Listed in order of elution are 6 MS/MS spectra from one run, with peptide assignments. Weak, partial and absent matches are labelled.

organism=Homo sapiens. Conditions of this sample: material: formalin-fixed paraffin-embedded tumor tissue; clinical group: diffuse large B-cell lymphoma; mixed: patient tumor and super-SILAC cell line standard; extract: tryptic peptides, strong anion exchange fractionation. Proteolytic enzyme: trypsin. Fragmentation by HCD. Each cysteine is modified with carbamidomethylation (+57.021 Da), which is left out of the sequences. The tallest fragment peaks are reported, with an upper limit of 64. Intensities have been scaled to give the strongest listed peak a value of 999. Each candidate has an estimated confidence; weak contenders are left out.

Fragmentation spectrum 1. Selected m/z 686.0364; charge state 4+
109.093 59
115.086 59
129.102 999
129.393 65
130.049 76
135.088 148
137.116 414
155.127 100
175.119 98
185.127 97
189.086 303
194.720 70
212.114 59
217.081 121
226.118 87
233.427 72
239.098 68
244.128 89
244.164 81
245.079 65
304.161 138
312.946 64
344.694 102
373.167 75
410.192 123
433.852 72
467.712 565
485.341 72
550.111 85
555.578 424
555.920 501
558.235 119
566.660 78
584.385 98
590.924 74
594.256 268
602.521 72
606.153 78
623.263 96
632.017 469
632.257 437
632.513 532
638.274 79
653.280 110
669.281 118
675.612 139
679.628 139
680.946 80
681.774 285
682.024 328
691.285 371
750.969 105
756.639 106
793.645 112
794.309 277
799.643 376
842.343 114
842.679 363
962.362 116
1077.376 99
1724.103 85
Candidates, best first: {"SEKEEDEDDDRKSEDDKEEEER": "almost certain, 99%"}
Assigned peaks: y1 = 175.12 | y2 = 304.16 | y5 = 691.29 | y6^2 = 410.19 | y7^2 = 467.71 | y13^3 = 555.58 | y15^3 = 632.26 | y18^3 = 756.64 | y19^3 = 799.64 | y20^3 = 842.34 | b2 = 217.08 | b8 = 962.36 | b9 = 1077.38 | a2 = 189.09 | precursor-NH3^4 = 681.77 | internal-DKE = 373.17 | precursor-NH3^4 M+1 = 682.02

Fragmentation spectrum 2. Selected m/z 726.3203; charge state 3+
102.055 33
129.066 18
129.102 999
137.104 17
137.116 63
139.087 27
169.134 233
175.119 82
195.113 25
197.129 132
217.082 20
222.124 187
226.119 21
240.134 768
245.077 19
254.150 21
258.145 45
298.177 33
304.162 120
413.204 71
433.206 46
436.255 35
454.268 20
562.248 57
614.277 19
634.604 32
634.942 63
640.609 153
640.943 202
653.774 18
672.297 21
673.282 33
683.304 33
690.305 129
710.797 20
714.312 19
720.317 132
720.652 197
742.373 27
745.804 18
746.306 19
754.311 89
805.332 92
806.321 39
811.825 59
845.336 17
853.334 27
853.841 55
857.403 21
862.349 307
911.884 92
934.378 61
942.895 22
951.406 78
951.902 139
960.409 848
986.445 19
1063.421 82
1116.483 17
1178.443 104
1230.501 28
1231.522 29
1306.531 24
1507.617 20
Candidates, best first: {"EKPVTDSNKDEEDQEEER": "almost certain, 99%"}
Assigned peaks: y1 = 175.12 | y2 = 304.16 | y3 = 433.21 | y4 = 562.25 | y5 = 690.31 | y6 = 805.33 | y7 = 934.38 | y8 = 1063.42 | y9 = 1178.44 | y10 = 1306.53 | y10^2 = 653.77 | y11^2 = 710.80 | y12 = 1507.62 | y12^2 = 754.31 | y13^2 = 811.83 | y14^2 = 862.35 | y15^2 = 911.88 | y16^2 = 960.41 | y16^3 = 640.61 | y17^3 = 683.30 | b2 = 258.15 | b4 = 454.27 | y5-H2O = 672.30 | y5-NH3 = 673.28 | y12-NH3^2 = 745.80 | y14-NH3^2 = 853.84 | y16-H2O^2 = 951.41 | y16-NH3^2 = 951.90 | b2-H2O = 240.13 | b4-H2O = 436.26 | a1 = 102.06 | precursor-H2O^3 = 720.32 | precursor-NH3^3 = 720.65 | internal-PV-CO = 169.13 | internal-PV = 197.13 | internal-TD = 217.08 | internal-DE = 245.08 | internal-PVT = 298.18 | internal-PVTD = 413.20 | internal-PVTDSN = 614.28 | y16^3 M+1 = 640.94 | y12-NH3^2 M+1 = 746.31

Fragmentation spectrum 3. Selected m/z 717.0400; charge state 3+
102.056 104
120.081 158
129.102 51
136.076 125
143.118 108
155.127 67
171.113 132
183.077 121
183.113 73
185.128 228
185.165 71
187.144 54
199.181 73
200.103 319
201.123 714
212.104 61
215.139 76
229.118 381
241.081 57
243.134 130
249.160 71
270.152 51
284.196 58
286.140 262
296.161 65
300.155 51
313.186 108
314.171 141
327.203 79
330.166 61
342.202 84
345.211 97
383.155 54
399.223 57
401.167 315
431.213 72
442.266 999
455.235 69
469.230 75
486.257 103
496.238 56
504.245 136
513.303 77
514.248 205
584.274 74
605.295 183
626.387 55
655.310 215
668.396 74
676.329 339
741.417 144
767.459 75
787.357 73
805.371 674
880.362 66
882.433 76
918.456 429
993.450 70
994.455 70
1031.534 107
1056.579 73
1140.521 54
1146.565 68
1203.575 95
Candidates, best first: {"AQLSDYSDIVTTLDLAPPTK isolated at M+1": "highly likely, 90%"}
Assigned peaks: y3 = 345.21 | y4 = 442.27 | y5 = 513.30 | y6 = 626.39 | y7 = 741.42 | y10 = 1056.58 | y17^2 = 918.46 | b2 = 200.10 | b3 = 313.19 | b8 = 880.36 | b9 = 993.45 | y1-H2O = 129.10 | y3-H2O = 327.20 | b2-NH3 = 183.08 | b3-NH3 = 296.16 | internal-DLA = 300.16 | internal-TLD = 330.17 | internal-LDL = 342.20 | internal-TTLD = 431.21 | immonium Y = 136.08 | b9 M+1 = 994.46

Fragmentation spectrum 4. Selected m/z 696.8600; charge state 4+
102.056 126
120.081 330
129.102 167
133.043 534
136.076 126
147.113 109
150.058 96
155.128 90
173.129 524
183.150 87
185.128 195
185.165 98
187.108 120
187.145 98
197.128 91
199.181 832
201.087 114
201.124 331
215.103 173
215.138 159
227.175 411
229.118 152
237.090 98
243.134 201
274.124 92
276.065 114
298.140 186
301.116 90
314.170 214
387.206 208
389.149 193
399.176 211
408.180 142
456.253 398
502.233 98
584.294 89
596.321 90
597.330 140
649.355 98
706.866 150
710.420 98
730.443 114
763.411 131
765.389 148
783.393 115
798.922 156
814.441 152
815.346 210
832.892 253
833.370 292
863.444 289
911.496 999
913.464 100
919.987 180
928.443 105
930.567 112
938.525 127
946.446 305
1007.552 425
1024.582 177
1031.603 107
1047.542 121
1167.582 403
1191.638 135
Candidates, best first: {"KDGN(deam)ASGTTLLEALDCILPPTRPTDK": "highly likely, 90%"}
Assigned peaks: y1 = 147.11 | y7 = 814.44 | y8 = 911.50 | y8^2 = 456.25 | y9 = 1024.58 | y11^2 = 649.36 | y12^2 = 706.87 | y13^2 = 763.41 | y14^2 = 798.92 | y15^2 = 863.44 | y16^2 = 919.99 | b9 = 833.37 | b10 = 946.45 | y1-H2O = 129.10 | y9-NH3 = 1007.55 | b9-H2O = 815.35 | b9-H2O^2 = 408.18 | b10-H2O = 928.44 | internal-LEA = 314.17 | internal-CIL = 387.21 | internal-LDC = 389.15 | internal-LDCI = 502.23 | immonium E = 102.06 | immonium C(cam) = 133.04

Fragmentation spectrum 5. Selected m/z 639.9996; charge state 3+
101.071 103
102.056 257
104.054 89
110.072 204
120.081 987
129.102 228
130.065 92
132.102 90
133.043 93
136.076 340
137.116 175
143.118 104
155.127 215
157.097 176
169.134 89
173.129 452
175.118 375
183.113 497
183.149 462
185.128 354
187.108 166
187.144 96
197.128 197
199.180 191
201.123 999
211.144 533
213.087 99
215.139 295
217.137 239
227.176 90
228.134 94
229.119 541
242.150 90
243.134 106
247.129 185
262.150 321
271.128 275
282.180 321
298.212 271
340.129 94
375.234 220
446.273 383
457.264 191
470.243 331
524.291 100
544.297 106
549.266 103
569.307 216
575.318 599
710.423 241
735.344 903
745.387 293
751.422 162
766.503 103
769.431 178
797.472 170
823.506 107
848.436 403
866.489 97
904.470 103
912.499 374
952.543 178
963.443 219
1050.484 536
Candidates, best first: {"VTVPLMGAVSDLCEALSR": "almost certain, 99%"}
Assigned peaks: y1 = 175.12 | y2 = 262.15 | y3 = 375.23 | y4 = 446.27 | y5 = 575.32 | y6 = 735.34 | y7 = 848.44 | y8 = 963.44 | y9 = 1050.48 | b2 = 201.12 | b8 = 769.43 | b2-H2O = 183.11 | b3-H2O = 282.18 | b8-H2O = 751.42 | a2 = 173.13 | internal-GAV = 228.13 | internal-PLMGA = 470.24 | internal-PLMGAV = 569.31 | immonium E = 102.06 | immonium M = 104.05 | immonium C(cam) = 133.04

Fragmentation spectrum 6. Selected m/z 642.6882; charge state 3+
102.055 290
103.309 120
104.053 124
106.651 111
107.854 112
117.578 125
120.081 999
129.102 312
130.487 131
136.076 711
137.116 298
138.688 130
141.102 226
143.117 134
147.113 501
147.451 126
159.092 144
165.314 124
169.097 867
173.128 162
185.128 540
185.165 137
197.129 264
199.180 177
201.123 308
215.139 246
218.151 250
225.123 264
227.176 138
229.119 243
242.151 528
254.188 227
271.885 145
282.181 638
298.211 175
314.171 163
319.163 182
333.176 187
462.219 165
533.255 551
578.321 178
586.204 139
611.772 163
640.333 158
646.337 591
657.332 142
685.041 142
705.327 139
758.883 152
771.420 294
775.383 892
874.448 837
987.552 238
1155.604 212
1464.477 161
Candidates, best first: {"QLSQ(deam)SLLPAIVELAEDAK": "about even, 60%", "Q(deam)LSQSLLPAIVELAEDAK": "about even, 40%"}
Assigned peaks (first sequence): y1 = 147.11 | y2 = 218.15 | y3 = 333.18 | y4 = 462.22 | y5 = 533.26 | y6 = 646.34 | y7 = 775.38 | y8 = 874.45 | y9 = 987.55 | y11 = 1155.60 | y11^2 = 578.32 | b2 = 242.15 | b7 = 771.42 | y1-H2O = 129.10 | y2-NH3 = 201.12 | b2-NH3 = 225.12 | b6-H2O = 640.33 | internal-LPA = 282.18 | internal-ELA = 314.17 | immonium E = 102.06